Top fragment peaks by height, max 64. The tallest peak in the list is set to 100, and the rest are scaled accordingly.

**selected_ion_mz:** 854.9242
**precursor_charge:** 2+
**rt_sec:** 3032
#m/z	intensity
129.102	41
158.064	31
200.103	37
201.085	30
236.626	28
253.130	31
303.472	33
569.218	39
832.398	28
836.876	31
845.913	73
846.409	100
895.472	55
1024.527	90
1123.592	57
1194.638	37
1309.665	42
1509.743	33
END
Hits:
  QAAEDAVEDQYTLKK, 90%
PTMs: none
Molecular formula: C73H117N19O28
Precursor error: +1.3 ppm
Share of listed intensity explained: 71%
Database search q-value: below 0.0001
From protein: Membrane associate hydrolase (BATR1942_10975, A0ABM5LZ84)
Position in protein: 77-91
Taxon: Bacillus atrophaeus
Residues the ladder does not order: Q1-A2, A3-E4, E8-K15
Assignments: 129.102 = y1-H2O, 200.103 = b2, 253.130 = b3-H2O, 569.218 = b6-NH3, 845.913 = prec-H2O(2+), 846.409 = prec-NH3(2+), 1024.527 = y8, 1123.592 = y9, 1194.638 = y10, 1309.665 = y11, 1509.743 = y13

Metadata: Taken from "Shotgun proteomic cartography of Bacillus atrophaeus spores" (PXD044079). The sample was obtained from Bacillus atrophaeus ATCC 9372. Experimental condition: strain: ATCC 9372; material: spores; extract: SDS-PAGE single band, trypsin digest. The protease used was trypsin. Mass spectrometer used: Q Exactive HF.